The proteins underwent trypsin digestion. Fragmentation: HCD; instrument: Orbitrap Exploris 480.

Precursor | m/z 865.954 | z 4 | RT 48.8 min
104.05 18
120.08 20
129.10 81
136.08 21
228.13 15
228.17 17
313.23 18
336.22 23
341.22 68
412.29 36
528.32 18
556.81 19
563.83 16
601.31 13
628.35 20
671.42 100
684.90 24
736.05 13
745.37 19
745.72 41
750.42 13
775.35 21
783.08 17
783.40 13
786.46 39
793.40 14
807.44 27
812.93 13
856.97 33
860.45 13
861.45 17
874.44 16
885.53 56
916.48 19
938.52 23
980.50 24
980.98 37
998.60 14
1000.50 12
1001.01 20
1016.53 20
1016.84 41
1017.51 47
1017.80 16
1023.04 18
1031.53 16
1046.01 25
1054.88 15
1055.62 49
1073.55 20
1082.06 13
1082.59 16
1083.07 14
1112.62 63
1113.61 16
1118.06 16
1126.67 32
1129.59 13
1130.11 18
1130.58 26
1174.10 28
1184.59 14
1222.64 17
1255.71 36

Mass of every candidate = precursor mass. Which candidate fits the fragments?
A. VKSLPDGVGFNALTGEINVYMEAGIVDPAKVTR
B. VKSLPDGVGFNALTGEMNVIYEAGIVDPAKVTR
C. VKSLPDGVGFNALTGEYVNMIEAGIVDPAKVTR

C, namely VKSLPDGVGFNALTGEYVNMIEAGIVDPAKVTR.

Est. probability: 90%
What each peak is: 671.42 y6, 341.22 AGIV internal, 885.53 y8, 1055.62 y10, 786.46 y7, 1255.71 y12, 856.97 y16²⁺, 1126.67 y11, 1174.10 y22²⁺, 807.44 y15²⁺, 684.90 y13²⁺, 938.52 y17²⁺, 336.22 y6²⁺, 136.08 imm(Y), 1073.55 y20-NH3²⁺, 628.35 y12²⁺, 120.08 imm(F), 1130.11 y21-NH3²⁺, 528.32 y10²⁺, 1023.04 y19-NH3²⁺, 104.05 imm(M), 861.45 prec-H2O⁴⁺, 228.17 b2, 1222.64 y23-NH3²⁺, 783.08 y22³⁺, 563.83 y11²⁺, 1031.53 y19²⁺, 793.40 b16²⁺, 998.60 y9, 1129.59 y21-H2O²⁺, 750.42 y14²⁺, 1082.06 y20²⁺